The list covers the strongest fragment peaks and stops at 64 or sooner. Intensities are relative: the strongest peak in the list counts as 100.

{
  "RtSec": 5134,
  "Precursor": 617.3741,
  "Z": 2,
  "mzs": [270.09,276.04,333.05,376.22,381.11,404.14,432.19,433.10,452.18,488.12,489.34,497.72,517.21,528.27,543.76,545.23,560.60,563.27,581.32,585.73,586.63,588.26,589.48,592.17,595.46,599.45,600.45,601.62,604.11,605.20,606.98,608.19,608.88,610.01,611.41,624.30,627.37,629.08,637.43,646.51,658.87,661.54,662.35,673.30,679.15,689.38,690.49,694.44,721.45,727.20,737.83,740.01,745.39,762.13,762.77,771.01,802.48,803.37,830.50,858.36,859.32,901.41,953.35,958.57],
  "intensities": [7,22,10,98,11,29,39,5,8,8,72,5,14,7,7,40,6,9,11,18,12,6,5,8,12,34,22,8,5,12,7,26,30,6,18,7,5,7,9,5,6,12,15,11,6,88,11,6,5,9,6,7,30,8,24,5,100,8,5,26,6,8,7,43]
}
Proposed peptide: FQGVIAELK[+229.1629] 0.99
Mods: a TMT 6/10/11-plex tag on K9
Precursor mass error: +0.4 ppm
Matched intensity: 61%
Measured neutral mass: 1232.734 Da
Order not shown by the fragments: A6-E7
Fragment matches: b2 (276.04); b3 (333.05); y1 (376.22); a4 (404.14); b4 (432.19); b4+i (433.10); y2 (489.34); b5-17 (528.27); y8^2 (543.76); b5 (545.23); a6 (588.26); precursor-18^2 (608.19); y4 (689.38); y4+i (690.49); b7 (745.39); y5 (802.48); y5+i (803.37); b8 (858.36); b8+i (859.32); y6 (901.41); y7 (958.57)

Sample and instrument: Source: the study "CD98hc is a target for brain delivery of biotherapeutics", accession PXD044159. The sample is from Homo sapiens. The protease used was trypsin. Spectra were acquired by CID fragmentation; the instrument was Orbitrap Fusion. Fragment m/z values are accurate only to about 0.5.